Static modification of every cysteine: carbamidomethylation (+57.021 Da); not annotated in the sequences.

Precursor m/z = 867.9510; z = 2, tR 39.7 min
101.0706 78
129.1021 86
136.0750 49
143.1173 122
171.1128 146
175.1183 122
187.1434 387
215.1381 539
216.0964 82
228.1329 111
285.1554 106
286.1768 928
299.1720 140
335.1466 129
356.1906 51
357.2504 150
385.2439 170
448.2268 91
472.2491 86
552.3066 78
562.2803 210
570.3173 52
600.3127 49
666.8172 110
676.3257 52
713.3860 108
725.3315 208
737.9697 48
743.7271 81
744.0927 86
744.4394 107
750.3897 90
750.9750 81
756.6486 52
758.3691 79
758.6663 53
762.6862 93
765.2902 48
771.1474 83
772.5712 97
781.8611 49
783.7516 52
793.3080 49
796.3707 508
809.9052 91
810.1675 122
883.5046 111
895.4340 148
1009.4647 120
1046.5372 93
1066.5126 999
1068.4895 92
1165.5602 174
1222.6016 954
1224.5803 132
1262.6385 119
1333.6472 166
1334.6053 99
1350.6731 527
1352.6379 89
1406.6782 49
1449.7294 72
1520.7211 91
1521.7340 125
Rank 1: TIAVQGVGNVAYNLCR
Confidence in the match: 0.99
Modified residues: only the fixed ones
Monoisotopic mass: 1733.8883 Da
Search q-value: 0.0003
Source protein: Leucine dehydrogenase (yqiT, P54531)
Precursor neutral mass: 1733.887 Da
Peaks accounted for: immonium Q 101.0706, immonium Y 136.0750, internal-AV-CO 143.1173, internal-AV 171.1128, y1 175.1183, a2 187.1434, b2 215.1381, internal-VQ 228.1329, internal-VQG 285.1554, b3 286.1768, internal-AVQ 299.1720, y2 335.1466, internal-AVQG 356.1906, a4 357.2504, b4 385.2439, y3 448.2268, b6-H2O 552.3066, y4 562.2803, b6 570.3173, y5 725.3315, y6 796.3707, y7 895.4340, y9 1066.5126, y10 1165.5602, y11 1222.6016, y12-NH3 1333.6472, y12 1350.6731, y13 1449.7294

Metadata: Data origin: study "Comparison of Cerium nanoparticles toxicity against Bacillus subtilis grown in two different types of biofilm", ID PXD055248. The specimen is from Bacillus subtilis. Proteolysis was carried out with trypsin. The peptides were measured on Q Exactive.